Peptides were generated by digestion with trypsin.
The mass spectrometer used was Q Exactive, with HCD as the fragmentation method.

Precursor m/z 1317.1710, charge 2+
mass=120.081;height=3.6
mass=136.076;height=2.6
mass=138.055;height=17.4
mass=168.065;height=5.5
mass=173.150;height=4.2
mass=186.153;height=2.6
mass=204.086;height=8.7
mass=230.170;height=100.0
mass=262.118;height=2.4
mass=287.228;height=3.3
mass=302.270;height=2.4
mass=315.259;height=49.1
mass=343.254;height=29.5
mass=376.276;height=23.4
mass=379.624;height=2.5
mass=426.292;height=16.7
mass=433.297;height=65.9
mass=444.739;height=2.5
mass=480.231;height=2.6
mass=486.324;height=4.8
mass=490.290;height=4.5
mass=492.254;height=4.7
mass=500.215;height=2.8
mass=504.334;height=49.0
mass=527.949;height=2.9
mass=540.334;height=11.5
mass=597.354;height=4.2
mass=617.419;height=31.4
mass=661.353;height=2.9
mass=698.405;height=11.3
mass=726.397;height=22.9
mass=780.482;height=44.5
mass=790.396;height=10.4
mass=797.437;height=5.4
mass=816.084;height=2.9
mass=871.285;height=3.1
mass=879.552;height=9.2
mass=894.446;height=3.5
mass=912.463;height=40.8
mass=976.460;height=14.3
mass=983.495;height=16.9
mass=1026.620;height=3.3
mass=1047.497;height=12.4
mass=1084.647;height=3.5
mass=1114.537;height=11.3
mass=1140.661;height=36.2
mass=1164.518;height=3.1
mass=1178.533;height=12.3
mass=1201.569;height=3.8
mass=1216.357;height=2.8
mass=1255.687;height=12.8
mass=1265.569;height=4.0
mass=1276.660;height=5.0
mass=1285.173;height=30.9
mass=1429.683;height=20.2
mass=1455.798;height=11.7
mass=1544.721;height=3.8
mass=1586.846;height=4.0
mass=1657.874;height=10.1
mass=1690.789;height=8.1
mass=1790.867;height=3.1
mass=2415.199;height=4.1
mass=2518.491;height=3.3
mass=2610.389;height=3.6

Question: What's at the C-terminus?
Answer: Lysine (K).

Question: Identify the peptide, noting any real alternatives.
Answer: [TMT6plex]-IM[Oxidation]NGEADAMSLDGGFVYIAGK[TMT6plex] 99%

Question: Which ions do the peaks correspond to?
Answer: 376.276 y1, 433.297 y2, 504.334 y3, 617.419 y4, 780.482 y5, 879.552 y6, 1026.620 y7, 1140.661 y9, 1255.687 y10, 1455.798 y12, 1586.846 y13, 1657.874 y14, 343.254 b1, 490.290 b2, 661.353 b4, 790.396 b5, 976.460 b7, 1047.497 b8, 1178.533 b9, 1265.569 b10, 486.324 y3-18, 426.292 b2-64, 540.334 b3-64, 597.354 b4-64, 726.397 b5-64, 797.437 b6-64, 912.463 b7-64, 983.495 b8-64, 1114.537 b9-64, 1201.569 b10-64, 1429.683 b12-64, 1690.789 b15-64, 315.259 a1, 1285.173 precursor-64^2+, 262.118 int. GGF, 120.081 immonium F, 136.076 immonium Y, 230.170 whole tag

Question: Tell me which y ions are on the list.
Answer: y1, y2, y3, y4, y5, y6, y7, y9, y10, y12, y13 and y14.

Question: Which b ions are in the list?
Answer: b1, b2, b4, b5, b7, b8, b9 and b10.

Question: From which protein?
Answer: Serotransferrin (TF, P02787), residues 400 to 420.